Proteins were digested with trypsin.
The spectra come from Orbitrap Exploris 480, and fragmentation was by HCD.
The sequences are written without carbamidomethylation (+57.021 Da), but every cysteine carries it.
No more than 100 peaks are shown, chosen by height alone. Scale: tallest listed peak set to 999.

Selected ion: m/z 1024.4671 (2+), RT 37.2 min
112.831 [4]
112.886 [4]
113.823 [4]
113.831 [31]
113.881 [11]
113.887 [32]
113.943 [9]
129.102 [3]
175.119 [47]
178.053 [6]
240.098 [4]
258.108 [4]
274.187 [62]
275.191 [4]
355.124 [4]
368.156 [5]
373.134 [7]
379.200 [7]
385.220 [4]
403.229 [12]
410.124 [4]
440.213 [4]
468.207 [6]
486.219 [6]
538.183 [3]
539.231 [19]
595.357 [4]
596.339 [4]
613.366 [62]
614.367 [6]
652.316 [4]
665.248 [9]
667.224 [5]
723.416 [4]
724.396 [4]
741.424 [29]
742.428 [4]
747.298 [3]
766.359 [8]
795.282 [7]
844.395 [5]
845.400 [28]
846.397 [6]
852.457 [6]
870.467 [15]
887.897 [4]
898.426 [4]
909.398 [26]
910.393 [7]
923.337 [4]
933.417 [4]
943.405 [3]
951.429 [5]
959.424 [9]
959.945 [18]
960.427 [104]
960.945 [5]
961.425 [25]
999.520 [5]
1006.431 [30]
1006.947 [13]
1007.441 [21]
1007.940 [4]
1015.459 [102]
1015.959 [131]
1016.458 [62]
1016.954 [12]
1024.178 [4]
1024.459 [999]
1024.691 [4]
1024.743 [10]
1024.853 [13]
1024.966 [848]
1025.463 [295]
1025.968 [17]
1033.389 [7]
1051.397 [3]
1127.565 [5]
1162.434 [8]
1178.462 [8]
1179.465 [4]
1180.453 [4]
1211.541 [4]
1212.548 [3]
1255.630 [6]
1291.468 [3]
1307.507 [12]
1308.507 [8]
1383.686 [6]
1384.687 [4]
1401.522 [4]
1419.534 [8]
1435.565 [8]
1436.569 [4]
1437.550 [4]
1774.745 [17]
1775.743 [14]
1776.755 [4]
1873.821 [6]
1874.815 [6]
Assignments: y1 (175.119); b2-H2O (240.098); b2 (258.108); y2 (274.187); y2 M+1 (275.191); b3-H2O (368.156); y3-H2O (385.220); y3 (403.229); y5-H2O (595.357); y5-NH3 (596.339); y5 (613.366); y5 M+1 (614.367); b5 (665.248); y6-H2O (723.416); y6-NH3 (724.396); y6 (741.424); y6 M+1 (742.428); y7-H2O (852.457); y7 (870.467); y15-NH3^2 (951.429); y15^2 (959.945); prec-H2O^2 (1015.459); prec-H2O^2 M+1 (1015.959); prec-H2O^2 M+2 (1016.458); prec-H2O^2 M+3 (1016.954); prec^2 (1024.459); y9 (1127.565); b9 (1178.462); b9 M+1 (1179.465); y10 (1255.630); b10 (1307.507); b10 M+1 (1308.507); y11 (1383.686); y11 M+1 (1384.687); b11 (1435.565); b11 M+1 (1436.569); b14 (1774.745); b14 M+1 (1775.743); b14 M+2 (1776.755); b15 (1873.821); b15 M+1 (1874.815)
Possible sequences:
  EQQQEQQQEEQPLEVR + a sodium ion in place of a proton (+21.982 Da) (site open) (90%)
Neutral mass: 2046.920 Da